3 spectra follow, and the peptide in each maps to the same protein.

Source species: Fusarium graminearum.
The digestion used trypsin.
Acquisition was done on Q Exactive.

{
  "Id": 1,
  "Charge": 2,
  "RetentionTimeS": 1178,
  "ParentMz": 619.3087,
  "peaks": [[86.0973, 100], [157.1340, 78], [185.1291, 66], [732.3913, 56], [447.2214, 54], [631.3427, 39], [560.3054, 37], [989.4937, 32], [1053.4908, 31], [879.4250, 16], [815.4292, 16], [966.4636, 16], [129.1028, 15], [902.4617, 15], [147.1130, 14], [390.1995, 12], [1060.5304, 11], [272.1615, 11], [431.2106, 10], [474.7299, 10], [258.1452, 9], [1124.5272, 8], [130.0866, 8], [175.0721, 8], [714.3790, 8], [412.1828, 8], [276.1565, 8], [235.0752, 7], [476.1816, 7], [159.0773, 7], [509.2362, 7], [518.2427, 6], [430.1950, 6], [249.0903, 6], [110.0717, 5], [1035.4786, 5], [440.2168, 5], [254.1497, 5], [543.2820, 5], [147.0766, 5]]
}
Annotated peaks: y1 (147.1130); y2 (276.1565); y3 (390.1995); y4 (447.2214); y5 (560.3054); y6 (631.3427); y7 (732.3913); y8 (879.4250); y8²⁺ (440.2168); y9 (966.4636); y10 (1053.4908); y11 (1124.5272); b2 (185.1291); b3 (272.1615); y1-H2O (129.1028); y1-NH3 (130.0866); y2-H2O (258.1452); y4-NH3 (430.1950); y5-NH3 (543.2820); y7-H2O (714.3790); y8-CH4SO (815.4292); y8-H2O²⁺ (431.2106); y9-CH4SO (902.4617); y9-H2O²⁺ (474.7299); y10-CH4SO (989.4937); y10-H2O (1035.4786); y10-H2O²⁺ (518.2427); y11-CH4SO (1060.5304); b3-H2O (254.1497); a2 (157.1340); internal SS-CO (147.0766); internal AS (159.0773); internal SS (175.0721); internal SM[+15.9949] (235.0752); internal M[+15.9949]T (249.0903); imm. L/I (86.0973)
Best hit: LASSM[+15.9949]TALGNEK (almost certain, 99%)

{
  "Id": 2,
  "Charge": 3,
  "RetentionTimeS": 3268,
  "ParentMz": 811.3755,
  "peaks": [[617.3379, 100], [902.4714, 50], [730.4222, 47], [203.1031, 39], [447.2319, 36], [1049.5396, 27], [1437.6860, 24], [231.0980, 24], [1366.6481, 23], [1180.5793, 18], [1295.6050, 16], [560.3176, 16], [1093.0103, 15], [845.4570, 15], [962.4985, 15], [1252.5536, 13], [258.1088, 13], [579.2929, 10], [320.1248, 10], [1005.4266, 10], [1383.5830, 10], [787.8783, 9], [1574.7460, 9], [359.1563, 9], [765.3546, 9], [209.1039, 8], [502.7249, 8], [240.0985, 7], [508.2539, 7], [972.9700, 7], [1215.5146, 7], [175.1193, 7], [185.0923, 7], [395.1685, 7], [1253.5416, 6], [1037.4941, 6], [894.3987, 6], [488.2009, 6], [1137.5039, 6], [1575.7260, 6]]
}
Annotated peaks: y1 (175.1193); y4 (447.2319); y5 (560.3176); y6 (617.3379); y7 (730.4222); y8 (845.4570); y9 (902.4714); y10 (1049.5396); y11 (1180.5793); y12 (1295.6050); y13 (1366.6481); y14 (1437.6860); y15 (1574.7460); y15²⁺ (787.8783); y19²⁺ (972.9700); y20²⁺ (1037.4941); b2 (231.0980); b3 (359.1563); b4 (488.2009); b12 (1252.5536); b13 (1383.5830); y21-NH3²⁺ (1093.0103); a2 (203.1031); internal AH (209.1039); internal EQ-H2O (240.0985); internal EQ (258.1088); internal FGD (320.1248); internal HAAD (395.1685)
Best hit: TEQEADLAHAADMFGDIGISANR (almost certain, 99%)

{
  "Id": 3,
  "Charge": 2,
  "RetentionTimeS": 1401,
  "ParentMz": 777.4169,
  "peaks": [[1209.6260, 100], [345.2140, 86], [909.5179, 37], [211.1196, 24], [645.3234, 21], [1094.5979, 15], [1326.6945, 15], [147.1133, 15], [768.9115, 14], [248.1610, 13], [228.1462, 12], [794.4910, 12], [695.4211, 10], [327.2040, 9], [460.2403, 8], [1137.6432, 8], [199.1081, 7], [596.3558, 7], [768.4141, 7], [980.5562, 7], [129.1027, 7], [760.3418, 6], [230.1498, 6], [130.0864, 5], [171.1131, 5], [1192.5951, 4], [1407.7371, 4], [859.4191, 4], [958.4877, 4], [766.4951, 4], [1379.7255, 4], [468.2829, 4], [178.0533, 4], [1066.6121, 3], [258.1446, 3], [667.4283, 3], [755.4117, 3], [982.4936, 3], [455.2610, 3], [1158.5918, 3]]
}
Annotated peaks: y1 (147.1133); y2 (248.1610); y3 (345.2140); y4 (460.2403); y6 (645.3234); y8 (859.4191); y9 (958.4877); y13 (1326.6945); b2 (228.1462); b6 (596.3558); b7 (695.4211); b8 (794.4910); b9 (909.5179); b9²⁺ (455.2610); b10 (980.5562); b11 (1094.5979); b12 (1209.6260); b14 (1407.7371); y1-H2O (129.1027); y1-NH3 (130.0864); y2-H2O (230.1498); y3-H2O (327.2040); b2-NH3 (211.1196); b12-NH3 (1192.5951); a7 (667.4283); a8 (766.4951); a14 (1379.7255); parent-H2O²⁺ (768.4141); parent-NH3²⁺ (768.9115); internal PT-CO (171.1131); internal PT (199.1081); internal PATVV (468.2829)
Best hit: ARPATVVVDANDPTK (almost certain, 99%)

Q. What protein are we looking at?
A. Eukaryotic translation initiation factor 3 subunit J (HCR1, A0A2H3FU83, Gibberella zeae).

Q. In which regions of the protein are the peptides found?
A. TEQEADLAHAADMFGDIGISANR (117-139), ARPATVVVDANDPTK (142-156), LASSMTALGNEK (217-228).

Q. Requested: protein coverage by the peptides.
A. 50 of 276 residues covered (18%).